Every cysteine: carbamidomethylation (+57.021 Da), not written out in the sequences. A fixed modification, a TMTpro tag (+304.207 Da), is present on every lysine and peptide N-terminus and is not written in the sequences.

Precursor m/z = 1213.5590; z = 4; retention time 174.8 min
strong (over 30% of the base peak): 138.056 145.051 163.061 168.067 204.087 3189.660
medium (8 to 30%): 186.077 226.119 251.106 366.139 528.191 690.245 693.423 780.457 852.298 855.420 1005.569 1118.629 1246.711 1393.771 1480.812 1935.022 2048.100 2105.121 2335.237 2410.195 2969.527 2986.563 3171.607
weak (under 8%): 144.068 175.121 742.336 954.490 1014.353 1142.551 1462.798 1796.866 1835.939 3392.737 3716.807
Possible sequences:
  FQISPQLQFSPEEVLGMVLN[Glycan:HexNAc2Hex9]YSR (0.90)
Molecular formula: C200[13C]7H329N33[15N]2O94S
Precursor mass error: +2.7 ppm
Share of listed intensity explained: 68%
Bond coverage: 12 of 22
Neutral mass: 4850.207 Da
Order not shown by the fragments: F1-I3, P5-Q6, L7-Q8, P11-E13, M17-V18, L19-S22
Marked peaks: 175.121 is y1 | 693.423 is b3 | 780.457 is b4 | 1005.569 is b6 | 1246.711 is b8 | 1393.771 is b9 | 1480.812 is b10 | 1835.939 is b13 | 1935.022 is b14 | 2048.100 is b15 | 2105.121 is b16 | 2335.237 is b18 | 1462.798 is b10-H2O | 138.056 is ox HexNAc fragment | 144.068 is ox HexNAc fragment | 168.067 is ox HexNAc-2H2O | 186.077 is ox HexNAc-H2O | 204.087 is ox HexNAc | 366.139 is ox HexHexNAc | 528.191 is ox Hex2HexNAc | 2986.563 is Y0 | 3189.660 is Y1 | 3392.737 is Y2 | 3716.807 is Y4 | 226.119 is internal PQ

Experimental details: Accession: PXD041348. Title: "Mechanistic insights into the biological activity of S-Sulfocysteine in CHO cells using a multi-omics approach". Species: Cricetulus griseus. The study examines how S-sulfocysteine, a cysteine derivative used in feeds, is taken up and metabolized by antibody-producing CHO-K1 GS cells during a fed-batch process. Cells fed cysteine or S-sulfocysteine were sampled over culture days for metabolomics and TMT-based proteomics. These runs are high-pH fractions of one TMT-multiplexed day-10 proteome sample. Sample details: run type: fraction series; strain: CHO-K1 GS; material: cells; extract: tryptic peptides, high pH reversed-phase fraction; fraction: fraction 4. Proteolysis was carried out with trypsin. Data acquired on timsTOF Pro.